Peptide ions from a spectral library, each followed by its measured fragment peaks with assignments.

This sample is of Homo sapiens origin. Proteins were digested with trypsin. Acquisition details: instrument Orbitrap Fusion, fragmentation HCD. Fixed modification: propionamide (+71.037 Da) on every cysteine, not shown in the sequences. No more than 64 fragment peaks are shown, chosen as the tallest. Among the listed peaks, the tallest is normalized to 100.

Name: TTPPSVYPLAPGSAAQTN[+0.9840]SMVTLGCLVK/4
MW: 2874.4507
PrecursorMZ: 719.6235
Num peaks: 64
200.105 10 int. AQ
201.124 7 int. VT
203.104 19 b2
203.121 12
211.145 10 int. PL
224.104 15 int. PGS-H2O
230.116 7 int. QT
240.135 16
242.114 14 int. PGS
246.182 7 y2
282.183 12 int. PLA
295.141 17
313.152 17 int. APGS
321.169 16
345.159 10 int. LGC
353.221 11
359.268 12 y3
363.204 9
366.179 7
381.214 24 int. PPSV
384.189 26 int. PGSAA
401.217 7
443.927 9
443.986 10
512.246 24 int. PGSAAQ
516.284 14 y4-NH3
533.314 7 y4
544.278 60 int. PPSVY
559.290 8
565.299 7 b6-H2O
583.307 15 b6
590.335 71 y5
613.290 8
641.333 7 int. PPSVYP
684.339 9
703.422 38 y6
710.349 20
726.420 10
728.343 20
746.373 22 b7
754.417 44
783.006 8
797.338 10
797.468 8
804.469 100 y7
815.342 11
825.455 61
903.544 33 y8
904.535 24
916.466 11
924.965 22 y18²⁺
928.376 8
946.389 8
956.513 9 b9
1027.539 15 b10
1028.557 10
1034.572 22 y9
1121.613 11 y10
1225.039 7
1236.622 9
1337.685 18 y12
1760.439 7
1761.293 9
2831.827 8
Estimated probability: 98%

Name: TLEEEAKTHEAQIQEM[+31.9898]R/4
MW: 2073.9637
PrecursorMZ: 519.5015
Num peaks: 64
143.118 2
147.113 1
149.046 14
158.093 2 y1-NH3
167.042 1
167.056 20
167.081 1
169.134 2
175.120 5 y1
183.077 1
187.145 31 a2
195.076 1
197.129 3 b2-H2O
201.125 1
213.087 1
215.140 9 b2
221.085 2
223.064 4
225.044 3
231.098 3
239.095 8
241.083 4
243.135 2
259.092 3
281.052 12
283.032 3
289.125 1 y4-H2O²⁺
299.063 100
321.124 2 y2-NH3
338.149 8 y2
341.019 2
344.978 21
359.030 15
368.158 2 int. THE
370.127 2
390.189 2 b10³⁺
415.038 22
449.182 2 y3-H2O
467.193 11 y3
468.707 2
504.228 2
512.740 1
513.238 1
521.747 1
568.261 2
577.253 3
578.224 7 y4-NH3
595.252 15 y4
609.279 1
614.953 2
620.301 2 b11²⁺
625.299 2
628.811 2
678.325 1
684.336 1 b12²⁺
708.337 6 y5
737.360 1 y12²⁺
793.368 1 y13-NH3²⁺
801.879 1 y13²⁺
819.376 3 y6-NH3
836.391 3 y6
907.430 3 y7
1007.451 2
1036.486 1 y8
Estimated probability: 90%